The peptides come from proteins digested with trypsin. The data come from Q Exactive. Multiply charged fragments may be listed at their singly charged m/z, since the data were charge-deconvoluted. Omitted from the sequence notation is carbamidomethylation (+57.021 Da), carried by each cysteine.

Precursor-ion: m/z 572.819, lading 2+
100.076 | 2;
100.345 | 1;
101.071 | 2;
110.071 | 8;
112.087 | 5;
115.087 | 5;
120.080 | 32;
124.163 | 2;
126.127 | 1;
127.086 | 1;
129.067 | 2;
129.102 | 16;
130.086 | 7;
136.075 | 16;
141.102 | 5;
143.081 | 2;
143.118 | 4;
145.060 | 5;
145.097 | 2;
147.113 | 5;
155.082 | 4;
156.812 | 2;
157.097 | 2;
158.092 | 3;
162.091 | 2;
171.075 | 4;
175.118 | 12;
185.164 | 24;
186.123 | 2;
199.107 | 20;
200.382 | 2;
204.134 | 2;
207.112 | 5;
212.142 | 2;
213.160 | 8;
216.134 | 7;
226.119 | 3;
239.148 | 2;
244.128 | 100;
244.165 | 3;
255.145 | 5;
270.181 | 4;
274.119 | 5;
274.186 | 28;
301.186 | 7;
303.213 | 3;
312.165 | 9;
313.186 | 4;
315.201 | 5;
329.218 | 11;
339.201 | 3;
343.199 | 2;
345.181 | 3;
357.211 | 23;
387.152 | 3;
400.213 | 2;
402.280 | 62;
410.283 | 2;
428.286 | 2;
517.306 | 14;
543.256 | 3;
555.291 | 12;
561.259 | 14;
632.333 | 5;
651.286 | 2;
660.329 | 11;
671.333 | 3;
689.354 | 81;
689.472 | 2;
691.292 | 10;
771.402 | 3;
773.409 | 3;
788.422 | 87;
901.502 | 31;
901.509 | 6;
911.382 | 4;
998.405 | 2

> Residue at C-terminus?
The residue is lysine (K).

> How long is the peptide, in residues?
Residues: 11.

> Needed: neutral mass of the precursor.
By the relation M = (m/z − 1.00728) × 2, M is 1143.623 Da.

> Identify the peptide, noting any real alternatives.
1. SGVIVGDDVRK - 99%

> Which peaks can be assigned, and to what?
y1 at 147.113, y2 at 303.213, y3 at 402.280, y4 at 517.306, y5 at 632.333, y6 at 689.354, y6++ at 345.181, y7 at 788.422, y8 at 901.509, b2 at 145.060, b3 at 244.128, b4 at 357.211, y1-H2O at 129.102, y1-NH3 at 130.086, y7-NH3 at 771.402, b3-H2O at 226.119, b4-H2O at 339.201, a3 at 216.134, a4 at 329.218, int GV at 157.097, int VI-CO at 185.164, int VI at 213.160, int GVI at 270.181, int VGDD at 387.152, Imm-R-NH3 at 112.087

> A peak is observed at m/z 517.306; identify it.
m/z 517.306 corresponds to y4, i.e. the last 4 residues (DVRK), charge 1+.

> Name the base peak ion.
Identity of m/z 244.128: b3 - the first 3 residues (SGV), charge 1+.